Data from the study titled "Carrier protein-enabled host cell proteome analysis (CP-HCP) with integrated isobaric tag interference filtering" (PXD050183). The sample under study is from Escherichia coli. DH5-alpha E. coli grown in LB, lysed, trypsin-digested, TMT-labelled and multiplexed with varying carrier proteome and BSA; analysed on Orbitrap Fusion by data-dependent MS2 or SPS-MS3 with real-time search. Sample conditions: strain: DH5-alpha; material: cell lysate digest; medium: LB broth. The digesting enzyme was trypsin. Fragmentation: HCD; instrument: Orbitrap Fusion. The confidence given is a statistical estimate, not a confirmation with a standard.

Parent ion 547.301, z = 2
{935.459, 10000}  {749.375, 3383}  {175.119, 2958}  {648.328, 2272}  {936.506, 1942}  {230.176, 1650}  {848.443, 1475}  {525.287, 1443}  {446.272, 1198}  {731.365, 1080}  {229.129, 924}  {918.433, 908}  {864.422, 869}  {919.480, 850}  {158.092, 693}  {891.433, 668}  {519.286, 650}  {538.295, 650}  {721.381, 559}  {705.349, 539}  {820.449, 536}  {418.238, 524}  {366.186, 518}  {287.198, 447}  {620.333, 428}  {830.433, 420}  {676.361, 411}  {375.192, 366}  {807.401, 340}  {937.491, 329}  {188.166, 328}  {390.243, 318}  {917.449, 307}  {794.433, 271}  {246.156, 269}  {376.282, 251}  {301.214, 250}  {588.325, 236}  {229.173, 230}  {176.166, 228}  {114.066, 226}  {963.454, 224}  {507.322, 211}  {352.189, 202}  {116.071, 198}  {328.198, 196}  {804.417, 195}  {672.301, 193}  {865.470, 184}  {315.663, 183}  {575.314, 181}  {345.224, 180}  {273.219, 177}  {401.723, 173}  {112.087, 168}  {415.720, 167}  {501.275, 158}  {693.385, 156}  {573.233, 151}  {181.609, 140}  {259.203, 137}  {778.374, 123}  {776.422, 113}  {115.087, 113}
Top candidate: [+229.1629]-GMTETVAR
Estimated confidence: 99%
Modifications: a TMT 6/10/11-plex tag on the N-terminus | Calculated monoisotopic mass: 1092.5800 Da | Intensity explained: 41% | Backbone bonds with an ion: 7 of 7 | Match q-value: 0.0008 | Species: Escherichia coli | Observed mass: 1092.587 Da
Assigned peaks: 112.087 = R-17 immonium, 158.092 = y1-17, 175.119 = y1, 229.129 = y2-17, 246.156 = y2, 328.198 = y3-17, 345.224 = y3, 446.272 = y4, 501.275 = b3-18, 519.286 = b3, 538.295 = precursor-18^2+, 575.314 = y5, 648.328 = b4, 676.361 = y6, 731.365 = b5-18, 749.375 = b5, 807.401 = y7, 820.449 = a6, 830.433 = b6-18, 848.443 = b6, 919.480 = b7